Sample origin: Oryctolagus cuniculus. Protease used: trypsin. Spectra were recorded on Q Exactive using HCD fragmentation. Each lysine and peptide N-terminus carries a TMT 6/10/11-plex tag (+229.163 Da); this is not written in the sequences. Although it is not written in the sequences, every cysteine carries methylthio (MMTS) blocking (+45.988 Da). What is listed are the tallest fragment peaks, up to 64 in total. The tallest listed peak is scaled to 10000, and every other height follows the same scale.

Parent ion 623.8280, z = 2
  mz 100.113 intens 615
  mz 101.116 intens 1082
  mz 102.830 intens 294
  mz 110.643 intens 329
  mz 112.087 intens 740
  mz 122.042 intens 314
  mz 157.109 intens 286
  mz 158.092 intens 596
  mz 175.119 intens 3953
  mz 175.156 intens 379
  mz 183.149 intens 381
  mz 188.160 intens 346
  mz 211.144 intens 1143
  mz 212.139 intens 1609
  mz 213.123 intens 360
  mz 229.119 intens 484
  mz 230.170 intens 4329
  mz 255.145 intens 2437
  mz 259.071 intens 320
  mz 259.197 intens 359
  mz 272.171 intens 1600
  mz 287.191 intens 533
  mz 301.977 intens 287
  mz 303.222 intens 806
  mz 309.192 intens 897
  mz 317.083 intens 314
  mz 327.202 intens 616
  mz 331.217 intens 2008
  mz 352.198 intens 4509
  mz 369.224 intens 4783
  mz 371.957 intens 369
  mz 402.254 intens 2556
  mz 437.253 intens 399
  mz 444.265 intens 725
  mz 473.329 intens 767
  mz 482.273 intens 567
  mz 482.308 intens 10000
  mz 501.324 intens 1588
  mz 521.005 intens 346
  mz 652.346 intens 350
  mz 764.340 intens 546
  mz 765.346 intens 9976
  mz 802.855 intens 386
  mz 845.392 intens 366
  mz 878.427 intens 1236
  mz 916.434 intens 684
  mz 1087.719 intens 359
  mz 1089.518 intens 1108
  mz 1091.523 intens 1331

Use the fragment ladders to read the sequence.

With a charge of 2+, the precursor at m/z 623.8280 amounts to 1245.641 Da as a neutral molecule.

Series: y; read from: C-terminus; start: water plus a proton (19.018):
y1 175.119: +156.101 = R
y2 272.171: +97.052 = P
y3 369.224: +97.053 = P
y4 482.308: +113.084 = L/I
y ion 845.392: +363.084 = residues not identified by this step
y ion 916.434: +71.042 = A
MH+ exceeds the last y ion by 330.21, corresponding to T with the terminal +229.16

Beginning at a proton (1.007), read the b ions from the N-terminus:
b1 331.217: +330.210 = T with the terminal +229.16
b2 402.254: +71.037 = A
b3 501.324: +99.070 = V
b5 765.346: +264.022 = a mass that would fit C(+45.99) + D
b6 878.427: +113.081 = L/I
(MH+ - H2O) less the final b ion: 350.21 = residues not identified by this step

Reading, N- to C-terminus: TAV{264.022}LPPR (unresolved stretches are given as masses). L = Leu or Ile.

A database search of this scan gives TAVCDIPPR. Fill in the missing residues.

264.022: C[Methylthio]D, 264.024 by calculation
Calculated mass 1245.641 Da; observed 1245.641 Da.

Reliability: firm
Assignments:
m/z 112.087: imm R-NH3
m/z 157.109: y1-H2O+
m/z 158.092: y1-NH3+
m/z 175.119: y1+
m/z 183.149: internal IP-CO
m/z 211.144: internal IP
m/z 229.119: internal DI
m/z 230.170: intact tag
m/z 255.145: y2-NH3+
m/z 272.171: y2+
m/z 303.222: a1+
m/z 331.217: b1+
m/z 352.198: y3-NH3+
m/z 369.224: y3+
m/z 402.254: b2+
m/z 473.329: a3+
m/z 482.308: y4+
m/z 501.324: b3+
m/z 765.346: b5+
m/z 845.392: y7+
m/z 878.427: b6+
m/z 916.434: y8+